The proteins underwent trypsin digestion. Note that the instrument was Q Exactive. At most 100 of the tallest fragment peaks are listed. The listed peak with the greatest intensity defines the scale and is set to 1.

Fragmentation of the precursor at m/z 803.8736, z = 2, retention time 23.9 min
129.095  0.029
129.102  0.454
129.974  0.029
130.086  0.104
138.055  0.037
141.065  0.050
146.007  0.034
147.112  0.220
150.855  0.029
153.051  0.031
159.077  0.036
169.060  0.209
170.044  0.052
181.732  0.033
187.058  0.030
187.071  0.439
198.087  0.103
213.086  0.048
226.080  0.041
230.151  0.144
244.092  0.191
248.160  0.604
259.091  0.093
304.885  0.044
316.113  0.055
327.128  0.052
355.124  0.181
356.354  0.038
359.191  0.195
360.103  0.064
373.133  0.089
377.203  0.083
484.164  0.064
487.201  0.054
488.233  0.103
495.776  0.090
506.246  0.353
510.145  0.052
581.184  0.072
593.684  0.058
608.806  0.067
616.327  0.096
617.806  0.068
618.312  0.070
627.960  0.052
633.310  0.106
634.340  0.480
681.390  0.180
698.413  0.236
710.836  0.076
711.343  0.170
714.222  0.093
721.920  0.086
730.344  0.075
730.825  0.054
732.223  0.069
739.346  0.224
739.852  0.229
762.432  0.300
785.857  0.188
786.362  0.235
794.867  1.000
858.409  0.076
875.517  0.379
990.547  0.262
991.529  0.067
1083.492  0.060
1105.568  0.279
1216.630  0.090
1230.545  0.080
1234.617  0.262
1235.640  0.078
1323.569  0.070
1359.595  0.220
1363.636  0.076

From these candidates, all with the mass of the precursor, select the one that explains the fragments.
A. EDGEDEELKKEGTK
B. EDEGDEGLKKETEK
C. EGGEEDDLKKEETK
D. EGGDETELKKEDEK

C fits best. A count of matched b and y ions gives 5 for A, 11 for B, 23 for C and 7 for D.

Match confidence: confident
Peaks accounted for:
147.112 y1
248.160 y2
377.203 y3
506.246 y4
634.340 y5
762.432 y6
875.517 y7
990.547 y8
495.776 y8++
1105.568 y9
1234.617 y10
617.806 y10++
1363.636 y11
710.836 y12++
739.346 y13++
187.071 b2
244.092 b3
373.133 b4
732.223 b7
487.201 b9++
1230.545 b11
1359.595 b12
730.825 b13++
129.102 y1-H2O
130.086 y1-NH3
230.151 y2-H2O
359.191 y3-H2O
488.233 y4-H2O
616.327 y5-H2O
608.806 y10-H2O++
730.344 y13-H2O++
169.060 b2-H2O
226.080 b3-H2O
355.124 b4-H2O
484.164 b5-H2O
714.222 b7-H2O
1083.492 b10-H2O
159.077 a2
794.867 precursor-H2O++
259.091 int(EE)
316.113 int(GEE)
360.103 int(EDD)
618.312 y10++ 13C
739.852 y13++ 13C